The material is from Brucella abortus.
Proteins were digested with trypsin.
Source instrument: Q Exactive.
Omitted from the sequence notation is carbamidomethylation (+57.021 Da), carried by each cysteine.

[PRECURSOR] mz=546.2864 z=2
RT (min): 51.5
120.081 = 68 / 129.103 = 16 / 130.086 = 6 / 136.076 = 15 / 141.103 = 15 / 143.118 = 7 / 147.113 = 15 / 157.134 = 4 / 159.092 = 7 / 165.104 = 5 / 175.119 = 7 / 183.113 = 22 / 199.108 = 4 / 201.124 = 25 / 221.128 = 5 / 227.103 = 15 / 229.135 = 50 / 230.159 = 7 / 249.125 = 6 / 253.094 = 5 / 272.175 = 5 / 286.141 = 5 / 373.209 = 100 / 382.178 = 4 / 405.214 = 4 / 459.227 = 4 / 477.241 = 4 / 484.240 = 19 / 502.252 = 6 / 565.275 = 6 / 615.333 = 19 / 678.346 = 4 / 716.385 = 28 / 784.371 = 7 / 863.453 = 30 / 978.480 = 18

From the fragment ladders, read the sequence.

The precursor at m/z 546.2864, charge 2+, has a neutral mass of 1090.558 Da.

Reading from the C-terminal end, the y series starts at water plus a proton (19.018):
y1 147.113: +128.095 = K
y3 373.209: +226.096 = possibly E + P (order not shown)
y4 502.252: +129.043 = E
y5 615.333: +113.081 = L/I
y6 716.385: +101.052 = T
y7 863.453: +147.068 = F
y8 978.480: +115.027 = D
From the last y ion to the whole peptide (MH+): 113.09 = L/I

These steps get as far as LDFTLE<226.096>K, leaving the gaps open. Read L as L or I.

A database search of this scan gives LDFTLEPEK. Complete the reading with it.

- PE: calculated 226.095, observed 226.096
The whole peptide comes to 1090.555 Da, against 1090.558 measured.

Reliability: 99%
Interpreted peaks: y3+ = 373.21, Imm-F = 120.08, y7+ = 863.45, y6+ = 716.39, a2+ = 201.12, y5+ = 615.33, y4-H2O+ = 484.24, y8+ = 978.48, y1-H2O+ = 129.10, internal EP = 227.10, y1+ = 147.11, internal FT = 249.13, y4+ = 502.25, y1-NH3+ = 130.09, internal FT-CO = 221.13, b4-H2O+ = 459.23, internal EP-CO = 199.11